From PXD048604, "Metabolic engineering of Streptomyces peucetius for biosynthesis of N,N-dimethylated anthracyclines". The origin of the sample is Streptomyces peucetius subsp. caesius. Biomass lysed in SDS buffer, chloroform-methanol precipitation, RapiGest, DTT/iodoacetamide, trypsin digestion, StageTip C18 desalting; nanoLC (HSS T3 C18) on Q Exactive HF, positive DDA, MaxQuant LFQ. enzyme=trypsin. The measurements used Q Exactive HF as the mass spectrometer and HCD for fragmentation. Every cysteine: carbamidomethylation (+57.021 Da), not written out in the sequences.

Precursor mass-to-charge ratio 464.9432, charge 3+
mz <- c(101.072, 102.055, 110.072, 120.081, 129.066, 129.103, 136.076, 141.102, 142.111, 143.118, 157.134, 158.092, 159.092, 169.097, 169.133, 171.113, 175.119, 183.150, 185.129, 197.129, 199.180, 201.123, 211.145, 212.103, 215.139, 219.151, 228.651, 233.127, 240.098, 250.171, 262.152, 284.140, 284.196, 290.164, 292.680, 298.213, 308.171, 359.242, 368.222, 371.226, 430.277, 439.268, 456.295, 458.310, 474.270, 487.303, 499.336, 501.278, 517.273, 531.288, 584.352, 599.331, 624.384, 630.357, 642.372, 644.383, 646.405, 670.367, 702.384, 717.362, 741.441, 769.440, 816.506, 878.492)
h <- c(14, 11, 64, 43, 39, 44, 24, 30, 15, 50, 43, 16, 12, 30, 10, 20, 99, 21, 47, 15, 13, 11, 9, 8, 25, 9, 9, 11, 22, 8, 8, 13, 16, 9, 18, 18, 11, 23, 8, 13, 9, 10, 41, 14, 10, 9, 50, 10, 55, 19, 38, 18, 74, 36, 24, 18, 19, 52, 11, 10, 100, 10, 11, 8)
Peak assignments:
175.119: y1+ +R
359.242: y3+ +AL
456.295: y4+ +P
228.651: y4++
624.384: y6+ +PA
599.331: b5+
670.367: b6+ +A
769.440: b7+ +V
158.092: y1-NH3+
439.268: y4-NH3+
642.372: a6+
741.441: a7+
120.081: imm F
Putative peptide: RPTPFAVPAPALR 0.99
Modifications: none
Chemical formula: C65H105N19O15
Calculated monoisotopic mass: 1391.8038 Da
Share of listed intensity explained: 33%
Cleavages seen: 6 of 12
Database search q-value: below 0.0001
Measured neutral mass: 1391.808 Da
Residues whose order the peaks leave open: R1-F5, P8-A9, A11-L12